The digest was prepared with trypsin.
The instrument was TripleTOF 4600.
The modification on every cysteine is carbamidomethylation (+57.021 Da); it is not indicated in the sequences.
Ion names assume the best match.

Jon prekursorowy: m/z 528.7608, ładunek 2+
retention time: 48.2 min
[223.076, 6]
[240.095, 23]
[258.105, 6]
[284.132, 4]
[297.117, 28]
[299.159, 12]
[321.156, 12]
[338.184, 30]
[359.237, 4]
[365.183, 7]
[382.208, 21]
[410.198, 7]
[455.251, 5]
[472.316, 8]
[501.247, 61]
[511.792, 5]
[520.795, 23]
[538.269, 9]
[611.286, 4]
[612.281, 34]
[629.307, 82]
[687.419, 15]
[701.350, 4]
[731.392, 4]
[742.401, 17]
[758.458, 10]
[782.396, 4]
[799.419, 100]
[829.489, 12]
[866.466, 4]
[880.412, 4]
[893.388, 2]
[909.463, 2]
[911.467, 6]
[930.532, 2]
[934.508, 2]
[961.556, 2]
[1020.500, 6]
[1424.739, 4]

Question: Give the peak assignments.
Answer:
  338.184 y2
  501.247 y3
  629.307 y4
  742.401 y5
  799.419 y6
  258.105 b2
  321.156 y2-NH3
  612.281 y4-NH3
  782.396 y6-NH3
  240.095 b2-H2O
  297.117 b3-H2O
  410.198 b4-H2O
  538.269 b5-H2O

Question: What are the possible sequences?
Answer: EQGLQYYR
How sure: 99%
Could also be: none in contention

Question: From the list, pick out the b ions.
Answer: b2.

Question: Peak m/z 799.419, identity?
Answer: That peak, m/z 799.419, is y6: the last 6 residues (GLQYYR), charge 1+.